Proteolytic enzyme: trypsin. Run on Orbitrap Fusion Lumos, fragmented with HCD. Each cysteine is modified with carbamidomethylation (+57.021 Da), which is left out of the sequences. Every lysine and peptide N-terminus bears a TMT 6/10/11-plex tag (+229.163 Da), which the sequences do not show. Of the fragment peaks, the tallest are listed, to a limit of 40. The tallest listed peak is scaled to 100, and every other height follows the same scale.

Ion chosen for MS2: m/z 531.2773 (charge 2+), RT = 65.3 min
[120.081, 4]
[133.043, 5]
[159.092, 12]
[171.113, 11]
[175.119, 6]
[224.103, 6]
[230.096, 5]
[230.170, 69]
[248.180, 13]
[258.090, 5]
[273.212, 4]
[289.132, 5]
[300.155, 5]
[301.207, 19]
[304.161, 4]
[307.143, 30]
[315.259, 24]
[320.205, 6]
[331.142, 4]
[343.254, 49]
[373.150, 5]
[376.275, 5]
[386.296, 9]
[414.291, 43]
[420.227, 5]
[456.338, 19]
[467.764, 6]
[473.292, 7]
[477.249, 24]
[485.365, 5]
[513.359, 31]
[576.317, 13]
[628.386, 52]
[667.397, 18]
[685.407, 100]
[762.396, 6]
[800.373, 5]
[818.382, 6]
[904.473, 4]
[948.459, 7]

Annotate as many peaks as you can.
b1 +A	301.207
b2 +L	414.291
b3 +V	513.359
b4 +D	628.386
b5 +G	685.407
b5-H2O	667.397
a1	273.212
a2	386.296
a3	485.365
int(PC-CO)	230.096
int(PC)	258.090
imm C(cam)	133.043
tag ion	230.170

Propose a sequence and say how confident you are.
ALVDGPCT (0.95)

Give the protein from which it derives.
Large ribosomal subunit protein eL14 (Rpl14, Q9CR57), residues 36 to 43; the same sequence is also encoded elsewhere (other genes: 1).

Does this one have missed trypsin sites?
No.

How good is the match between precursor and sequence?
Compared with the calculated m/z (531.2786), the error amounts to -2.4 ppm.

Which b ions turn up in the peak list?
b1, b2, b3, b4 and b5.